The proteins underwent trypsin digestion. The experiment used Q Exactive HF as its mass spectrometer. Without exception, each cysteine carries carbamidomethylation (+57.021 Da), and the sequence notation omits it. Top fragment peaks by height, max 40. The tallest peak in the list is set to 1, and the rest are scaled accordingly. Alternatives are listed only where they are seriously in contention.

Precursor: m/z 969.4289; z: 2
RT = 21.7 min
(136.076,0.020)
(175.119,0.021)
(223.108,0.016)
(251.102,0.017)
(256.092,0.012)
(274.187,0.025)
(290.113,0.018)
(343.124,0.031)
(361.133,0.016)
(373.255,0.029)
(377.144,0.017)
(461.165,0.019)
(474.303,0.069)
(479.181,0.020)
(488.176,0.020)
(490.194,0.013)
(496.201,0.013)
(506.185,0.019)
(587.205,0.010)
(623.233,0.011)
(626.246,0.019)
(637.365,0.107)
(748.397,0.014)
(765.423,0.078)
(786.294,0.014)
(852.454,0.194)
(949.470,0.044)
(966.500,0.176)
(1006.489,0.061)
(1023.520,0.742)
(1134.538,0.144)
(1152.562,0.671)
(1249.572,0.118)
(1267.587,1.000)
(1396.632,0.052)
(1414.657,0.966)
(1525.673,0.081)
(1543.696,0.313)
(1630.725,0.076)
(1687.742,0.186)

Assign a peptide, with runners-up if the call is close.
YSGSEFDEGNSQYTVVR
Confidence: confident

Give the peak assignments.
y11 1267.59; y12 1414.66; y9 1023.52; y10 1152.56; y13 1543.70; y7 852.45; y15 1687.74; y8 966.50; y11-H2O 1249.57; y5 637.37; y6 765.42; y14 1630.73; y4 474.30; y9-NH3 1006.49; y8-NH3 949.47; y3 373.26; y2 274.19; y1 175.12; immonium Y 136.08; b5-H2O 506.19; b3-H2O 290.11; b2 251.10; b4-H2O 377.14; internal SGSE 361.13; a2 223.11; b7 786.29; y6-NH3 748.40

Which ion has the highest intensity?
The signal at m/z 1267.587 is annotated y11: the last 11 residues (DEGNSQYTVVR), charge 1+.

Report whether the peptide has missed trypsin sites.
No missed sites.

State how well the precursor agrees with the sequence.
Expected m/z 969.4292; deviation -0.3 ppm.

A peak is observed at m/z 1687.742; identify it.
It is y15 at m/z 1687.742: the last 15 residues (GSEFDEGNSQYTVVR), charge 1+.